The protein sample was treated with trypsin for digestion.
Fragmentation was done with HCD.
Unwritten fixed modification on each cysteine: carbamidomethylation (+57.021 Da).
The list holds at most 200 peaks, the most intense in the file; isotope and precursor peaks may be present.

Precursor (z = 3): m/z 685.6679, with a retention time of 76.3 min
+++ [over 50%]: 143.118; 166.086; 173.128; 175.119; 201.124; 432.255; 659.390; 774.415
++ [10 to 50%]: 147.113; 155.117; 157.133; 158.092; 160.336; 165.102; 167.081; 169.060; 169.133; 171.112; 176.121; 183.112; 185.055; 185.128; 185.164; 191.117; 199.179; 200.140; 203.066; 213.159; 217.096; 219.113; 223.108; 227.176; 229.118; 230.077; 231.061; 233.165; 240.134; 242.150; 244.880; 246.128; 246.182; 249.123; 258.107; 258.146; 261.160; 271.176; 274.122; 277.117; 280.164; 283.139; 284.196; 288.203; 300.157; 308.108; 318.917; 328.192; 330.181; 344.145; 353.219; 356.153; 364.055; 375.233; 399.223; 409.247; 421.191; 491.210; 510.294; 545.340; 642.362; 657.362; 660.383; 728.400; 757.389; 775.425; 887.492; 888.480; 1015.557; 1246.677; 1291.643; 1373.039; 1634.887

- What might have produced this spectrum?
  DDIFCLFEGALDNLGSLR, confident

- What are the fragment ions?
  y1-17 = 158.09 | y1 = 175.12 | y1 iso1 = 176.12 | a2 = 203.07 | b2 = 231.06 | internal LGS-18 = 240.13 | internal GAL = 242.15 | internal EGA = 258.11 | internal LGS = 258.15 | y2-17 = 271.18 | y2 = 288.20 | internal ALD = 300.16 | b3 = 344.15 | y3 = 375.23 | internal IFC = 421.19 | y4 = 432.26 | b4 = 491.21 | y5 = 545.34 | y6-17 = 642.36 | y6 = 659.39 | y7-17 = 757.39 | y7 = 774.42 | y7 iso1 = 775.43 | y8 = 887.49 | y10 = 1015.56

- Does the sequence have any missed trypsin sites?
  Zero missed sites.